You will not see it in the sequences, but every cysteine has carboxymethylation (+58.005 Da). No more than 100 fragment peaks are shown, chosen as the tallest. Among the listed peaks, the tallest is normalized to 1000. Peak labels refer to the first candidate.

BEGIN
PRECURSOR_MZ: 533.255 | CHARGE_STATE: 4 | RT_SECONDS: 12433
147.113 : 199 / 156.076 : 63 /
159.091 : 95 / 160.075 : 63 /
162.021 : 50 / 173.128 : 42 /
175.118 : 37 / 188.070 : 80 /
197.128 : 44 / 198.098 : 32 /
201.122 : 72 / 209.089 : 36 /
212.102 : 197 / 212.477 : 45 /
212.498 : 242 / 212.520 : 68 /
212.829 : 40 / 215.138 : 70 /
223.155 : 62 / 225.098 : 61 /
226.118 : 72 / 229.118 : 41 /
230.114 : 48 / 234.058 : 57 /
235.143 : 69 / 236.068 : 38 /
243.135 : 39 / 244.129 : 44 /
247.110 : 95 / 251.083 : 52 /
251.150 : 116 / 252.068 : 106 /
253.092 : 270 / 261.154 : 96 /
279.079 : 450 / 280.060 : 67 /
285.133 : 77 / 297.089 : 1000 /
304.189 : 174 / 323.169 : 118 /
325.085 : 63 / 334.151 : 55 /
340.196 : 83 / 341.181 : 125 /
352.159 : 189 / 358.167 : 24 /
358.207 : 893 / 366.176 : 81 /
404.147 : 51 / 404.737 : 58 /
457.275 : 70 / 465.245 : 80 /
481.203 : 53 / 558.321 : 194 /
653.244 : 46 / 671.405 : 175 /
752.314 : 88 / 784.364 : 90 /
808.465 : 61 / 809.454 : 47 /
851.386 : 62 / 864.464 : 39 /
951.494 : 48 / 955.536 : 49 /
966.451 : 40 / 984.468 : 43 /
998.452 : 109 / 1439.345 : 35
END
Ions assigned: 147.113 (y1), 261.154 (y2), 358.207 (y3), 457.275 (y4), 558.321 (y5), 671.405 (y6), 808.465 (y7), 404.737 (y7^2), 955.536 (y8), 325.085 (b2), 244.129 (y2-NH3), 340.196 (y3-H2O), 341.181 (y3-NH3), 297.089 (a2), 352.159 (VDH internal), 366.176 (DHL internal), 465.245 (VDHL internal), 481.203 (DHLD internal)
Possible identities:
1. CYVDHLDGDVFHITVPNK, probability 99%
PTMs: only the fixed ones; Theoretical neutral mass: 2128.9888 Da; Cleavages seen: 9 of 17; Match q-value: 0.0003; Protein match: Versican core protein (VCAN, F7ECL4); Location: 243-260; Species: Callithrix jacchus; Measured neutral mass: 2128.991 Da; Termini: one end was not made by the enzyme; Order not fixed by the main ion series: C1-Y2, V3-V10

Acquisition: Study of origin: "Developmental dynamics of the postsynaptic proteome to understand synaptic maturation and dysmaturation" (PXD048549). Species in the dataset: Callithrix jacchus and Mus musculus. Sample conditions: health: normal; time: adult; extract: postsynaptic density fraction. Proteolysis: trypsin. Fragmentation was carried out by HCD, with Q Exactive HF-X as the instrument.